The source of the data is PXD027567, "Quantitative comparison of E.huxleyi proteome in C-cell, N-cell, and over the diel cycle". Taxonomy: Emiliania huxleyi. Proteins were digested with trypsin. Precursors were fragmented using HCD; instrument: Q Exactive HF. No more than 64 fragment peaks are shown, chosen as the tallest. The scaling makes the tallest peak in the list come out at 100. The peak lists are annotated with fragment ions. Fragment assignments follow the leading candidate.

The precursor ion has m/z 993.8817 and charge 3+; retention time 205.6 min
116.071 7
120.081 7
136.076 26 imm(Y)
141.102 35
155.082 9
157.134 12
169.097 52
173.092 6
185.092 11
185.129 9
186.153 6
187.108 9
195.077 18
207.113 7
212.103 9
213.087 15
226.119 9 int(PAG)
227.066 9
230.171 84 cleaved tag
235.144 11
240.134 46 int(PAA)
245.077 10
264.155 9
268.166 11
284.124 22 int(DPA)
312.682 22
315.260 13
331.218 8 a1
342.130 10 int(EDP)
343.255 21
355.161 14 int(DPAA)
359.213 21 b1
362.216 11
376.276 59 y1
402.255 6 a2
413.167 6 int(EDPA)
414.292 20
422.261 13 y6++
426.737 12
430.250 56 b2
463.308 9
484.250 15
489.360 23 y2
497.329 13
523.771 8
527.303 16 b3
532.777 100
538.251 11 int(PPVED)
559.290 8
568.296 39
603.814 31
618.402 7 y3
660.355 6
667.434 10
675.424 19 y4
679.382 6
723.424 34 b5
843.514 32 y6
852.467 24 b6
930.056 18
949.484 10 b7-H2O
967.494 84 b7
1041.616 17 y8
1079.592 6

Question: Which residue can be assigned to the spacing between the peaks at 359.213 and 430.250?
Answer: The interval measures 71.037 and matches alanine (A), residue mass 71.037.

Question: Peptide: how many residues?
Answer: A total of 25 residues.

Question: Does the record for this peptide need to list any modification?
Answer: Yes, modified as follows: a TMT 6/10/11-plex tag on the N-terminus and a TMT 6/10/11-plex tag on K25.

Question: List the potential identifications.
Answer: [+229.1629]-EAPPVEDPAALATAYVNPTPAGELK[+229.1629] (confidence 90%)